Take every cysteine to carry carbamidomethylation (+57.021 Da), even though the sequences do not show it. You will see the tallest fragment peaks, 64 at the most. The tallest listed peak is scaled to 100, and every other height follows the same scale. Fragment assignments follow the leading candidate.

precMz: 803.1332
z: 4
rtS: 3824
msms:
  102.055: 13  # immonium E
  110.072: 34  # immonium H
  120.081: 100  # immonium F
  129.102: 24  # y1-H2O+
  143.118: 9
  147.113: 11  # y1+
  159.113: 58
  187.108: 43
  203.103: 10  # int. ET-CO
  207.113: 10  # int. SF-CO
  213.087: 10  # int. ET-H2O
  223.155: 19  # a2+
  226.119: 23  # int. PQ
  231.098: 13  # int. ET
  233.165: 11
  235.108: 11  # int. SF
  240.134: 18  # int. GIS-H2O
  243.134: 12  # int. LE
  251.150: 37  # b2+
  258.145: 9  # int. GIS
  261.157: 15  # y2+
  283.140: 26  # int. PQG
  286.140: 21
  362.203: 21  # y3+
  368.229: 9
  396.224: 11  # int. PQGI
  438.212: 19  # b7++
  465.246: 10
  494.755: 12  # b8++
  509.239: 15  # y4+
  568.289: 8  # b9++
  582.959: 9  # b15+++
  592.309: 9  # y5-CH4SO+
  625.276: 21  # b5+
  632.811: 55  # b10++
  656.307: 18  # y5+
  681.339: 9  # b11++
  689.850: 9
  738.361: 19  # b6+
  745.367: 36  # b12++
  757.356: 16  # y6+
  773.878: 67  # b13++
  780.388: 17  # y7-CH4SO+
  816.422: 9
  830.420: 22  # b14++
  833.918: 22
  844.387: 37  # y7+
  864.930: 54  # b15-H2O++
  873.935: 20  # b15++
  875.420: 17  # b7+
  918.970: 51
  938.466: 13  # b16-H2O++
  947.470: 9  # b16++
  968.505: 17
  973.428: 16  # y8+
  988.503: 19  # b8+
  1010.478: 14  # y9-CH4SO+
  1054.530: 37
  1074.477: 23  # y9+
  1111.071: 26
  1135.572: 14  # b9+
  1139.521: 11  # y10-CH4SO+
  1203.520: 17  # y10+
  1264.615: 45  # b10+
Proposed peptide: HLQMDIHIFEPQGISFLETESTFM[Oxidation]TNK
ID confidence: 0.99
Lower-ranked matches: none close
Elemental formula: C143H217N35O45S2; Theoretical neutral mass: 3208.5209 Da; Taxon: Bos taurus; Observed mass: 3208.504 Da

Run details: Species in the dataset: Homo sapiens and Mycobacterium tuberculosis H37Rv. The peptides result from digestion with trypsin. The experiment used Q Exactive HF-X as its mass spectrometer.